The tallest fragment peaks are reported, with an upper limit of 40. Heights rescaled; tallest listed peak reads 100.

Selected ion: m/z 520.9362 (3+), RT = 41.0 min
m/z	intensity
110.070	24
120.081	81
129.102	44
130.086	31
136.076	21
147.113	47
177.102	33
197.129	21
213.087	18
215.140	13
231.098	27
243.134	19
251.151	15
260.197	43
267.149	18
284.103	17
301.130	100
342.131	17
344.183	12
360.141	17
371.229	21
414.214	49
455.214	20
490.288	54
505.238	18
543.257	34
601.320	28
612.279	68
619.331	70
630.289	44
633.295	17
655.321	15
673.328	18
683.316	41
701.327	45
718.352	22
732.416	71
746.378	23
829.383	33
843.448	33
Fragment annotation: 147.11: y1+ | 260.20: y2+ | 490.29: y4+ | 619.33: y5+ | 732.42: y6+ | 301.13: b2+ | 414.21: b3+ | 543.26: b4+ | 630.29: b5+ | 701.33: b6+ | 829.38: b7+ | 129.10: y1-H2O+ | 130.09: y1-NH3+ | 371.23: y3-H2O+ | 601.32: y5-H2O+ | 843.45: y7-NH3+ | 612.28: b5-H2O+ | 683.32: b6-H2O+ | 673.33: a6+ | 213.09: ET-H2O internal | 215.14: LE-CO internal | 231.10: ET internal | 243.13: LE internal | 251.15: HL internal | 342.13: ETE-H2O internal | 344.18: LET internal | 360.14: ETE internal | 110.07: imm(H) | 136.08: imm(Y)
Potential peptides: {"YHLESAQLETEIK": "99%"}
PTMs: none
Molecular formula: C69H109N17O24
Error: +2.3 ppm
Matched intensity: 79%
Bonds covered: 10 of 12
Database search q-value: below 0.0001
Protein: Chromosome partition protein Smc (smc, A0A0B7GWL8)
Measured neutral mass: 1559.787 Da

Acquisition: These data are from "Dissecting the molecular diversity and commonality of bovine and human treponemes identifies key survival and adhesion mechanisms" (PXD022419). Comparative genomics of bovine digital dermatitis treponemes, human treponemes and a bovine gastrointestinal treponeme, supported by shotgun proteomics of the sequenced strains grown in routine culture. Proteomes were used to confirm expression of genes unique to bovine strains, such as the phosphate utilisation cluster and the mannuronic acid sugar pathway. Experimental condition: organism: Treponema phagedenis; material: cell pellet. The peptides come from proteins digested with trypsin. Tandem mass spectra were obtained on Q Exactive.